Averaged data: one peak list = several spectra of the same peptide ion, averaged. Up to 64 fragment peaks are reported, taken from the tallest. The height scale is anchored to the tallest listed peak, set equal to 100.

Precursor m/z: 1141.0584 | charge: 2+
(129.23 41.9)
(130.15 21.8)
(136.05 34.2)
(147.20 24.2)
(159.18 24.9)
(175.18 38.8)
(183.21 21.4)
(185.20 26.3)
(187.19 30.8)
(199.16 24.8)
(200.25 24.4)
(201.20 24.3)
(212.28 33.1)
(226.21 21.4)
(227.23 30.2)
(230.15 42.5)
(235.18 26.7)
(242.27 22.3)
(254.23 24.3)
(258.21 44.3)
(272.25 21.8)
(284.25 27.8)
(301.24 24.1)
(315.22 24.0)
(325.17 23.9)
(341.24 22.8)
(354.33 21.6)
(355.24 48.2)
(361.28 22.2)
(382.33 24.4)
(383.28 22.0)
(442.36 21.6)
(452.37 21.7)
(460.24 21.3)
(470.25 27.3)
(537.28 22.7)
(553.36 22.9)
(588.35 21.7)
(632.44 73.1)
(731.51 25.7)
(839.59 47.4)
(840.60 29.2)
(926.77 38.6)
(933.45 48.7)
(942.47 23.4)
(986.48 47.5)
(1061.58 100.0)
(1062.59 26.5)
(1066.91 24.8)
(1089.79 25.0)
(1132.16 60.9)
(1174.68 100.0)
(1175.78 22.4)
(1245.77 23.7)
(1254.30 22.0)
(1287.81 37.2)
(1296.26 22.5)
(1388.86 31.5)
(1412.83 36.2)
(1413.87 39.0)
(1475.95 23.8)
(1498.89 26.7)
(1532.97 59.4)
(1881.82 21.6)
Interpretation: QTAVSFDGSTILGAGEDGTIWR
Certainty: 0.99
Competing matches: none
Modified residues: none; Monoisotopic mass: 2280.1022 Da; Explained intensity: 42%; Backbone bonds with an ion: 12 of 21; Protein match: Polycomb group protein FIE2 (FIE2, Q8VZY6); Location: 347-368; Species: Zea mays
Assignments: 1061.58: y10, 1174.68: y11, 632.44: y5, 1132.16: parent-H2O(2+), 1532.97: y15, 933.45: y8, 230.15: b2, 175.18: y1, 1287.81: y12, 212.28: b2-H2O, 1388.86: y13, 284.25: b3-NH3, 470.25: b5-NH3, 1062.59: y10 isotope, 731.51: b7-H2O, 159.18: imm. W, 382.33: b4-H2O, 301.24: b3, 1475.95: y14, 1175.78: y11 isotope, 361.28: y2

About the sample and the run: Sample origin: Zea mays. Frag. method: HCD. Fragment tolerance: 0.5 m/z.